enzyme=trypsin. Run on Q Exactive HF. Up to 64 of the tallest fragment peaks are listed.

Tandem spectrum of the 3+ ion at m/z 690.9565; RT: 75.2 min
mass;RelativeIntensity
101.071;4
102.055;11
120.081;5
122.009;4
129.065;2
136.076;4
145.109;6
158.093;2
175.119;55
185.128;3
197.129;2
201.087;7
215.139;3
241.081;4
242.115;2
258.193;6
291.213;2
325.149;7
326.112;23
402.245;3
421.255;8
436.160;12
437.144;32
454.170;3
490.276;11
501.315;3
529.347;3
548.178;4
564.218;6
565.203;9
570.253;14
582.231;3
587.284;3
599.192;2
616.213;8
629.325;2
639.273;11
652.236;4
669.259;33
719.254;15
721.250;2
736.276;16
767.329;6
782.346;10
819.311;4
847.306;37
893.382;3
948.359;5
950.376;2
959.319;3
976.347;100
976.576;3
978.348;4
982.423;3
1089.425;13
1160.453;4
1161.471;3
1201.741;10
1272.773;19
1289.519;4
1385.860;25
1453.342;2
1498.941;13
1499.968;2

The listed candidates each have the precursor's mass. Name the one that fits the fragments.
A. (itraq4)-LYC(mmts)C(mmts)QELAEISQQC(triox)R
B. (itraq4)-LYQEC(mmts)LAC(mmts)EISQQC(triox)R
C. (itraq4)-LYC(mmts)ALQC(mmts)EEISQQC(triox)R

The answer is A.

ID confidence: 0.90
Explained peaks: y1 = 175.119, y2 = 326.112, y3 = 454.170, y4 = 582.231, y5 = 669.259, y6 = 782.346, y8 = 982.423, b1 = 258.193, b2 = 421.255, b3 = 570.253, b4 = 719.254, b5 = 847.306, b6 = 976.347, b7 = 1089.425, b9 = 1289.519, y1-NH3 = 158.093, y3-H2O = 436.160, y3-NH3 = 437.144, y4-H2O = 564.218, y4-NH3 = 565.203, y5-NH3 = 652.236, y7-H2O = 893.382, b6-NH3 = 959.319, a5 = 819.311, a6 = 948.359, int(LA) = 185.128, int(AE) = 201.087, Q immonium = 101.071, E immonium = 102.055, Y immonium = 136.076, intact tag = 145.109